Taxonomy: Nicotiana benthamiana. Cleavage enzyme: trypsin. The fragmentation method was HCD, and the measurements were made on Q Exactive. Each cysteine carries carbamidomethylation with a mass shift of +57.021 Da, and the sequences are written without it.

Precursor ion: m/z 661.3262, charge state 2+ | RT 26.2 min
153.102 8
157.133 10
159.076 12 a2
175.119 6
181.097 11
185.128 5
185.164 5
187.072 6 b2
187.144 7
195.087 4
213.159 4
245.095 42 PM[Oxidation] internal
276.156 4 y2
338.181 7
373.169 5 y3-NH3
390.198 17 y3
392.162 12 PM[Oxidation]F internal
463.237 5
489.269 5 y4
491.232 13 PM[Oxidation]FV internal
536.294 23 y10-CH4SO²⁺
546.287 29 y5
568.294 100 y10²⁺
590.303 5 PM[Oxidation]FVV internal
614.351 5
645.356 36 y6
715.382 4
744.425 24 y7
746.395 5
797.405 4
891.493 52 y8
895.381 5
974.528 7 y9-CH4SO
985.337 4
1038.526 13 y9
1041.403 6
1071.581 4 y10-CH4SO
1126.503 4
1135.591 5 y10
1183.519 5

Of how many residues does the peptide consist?
It has 12 residues.

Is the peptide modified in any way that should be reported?
Yes. Modification(s): oxidation on M4.

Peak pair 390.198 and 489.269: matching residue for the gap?
The interval measures 99.071 and matches valine (V), residue mass 99.068.

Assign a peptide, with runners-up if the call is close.
#1 DAPM[Oxidation]FVVGVNEK (confidence 99%)

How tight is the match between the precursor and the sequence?
The calculated m/z comes out at 661.3265, for an error of -0.4 ppm.

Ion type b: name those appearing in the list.
b2.

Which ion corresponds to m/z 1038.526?
The identity of the m/z 1038.526 peak is y9: the last 9 residues (MFVVGVNEK), charge 1+.

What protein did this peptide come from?
Glyceraldehyde-3-phosphate dehydrogenase, cytosolic (GAPC, P09094, Nicotiana tabacum), residues 118 to 129; it is shared, with other genes numbering 10.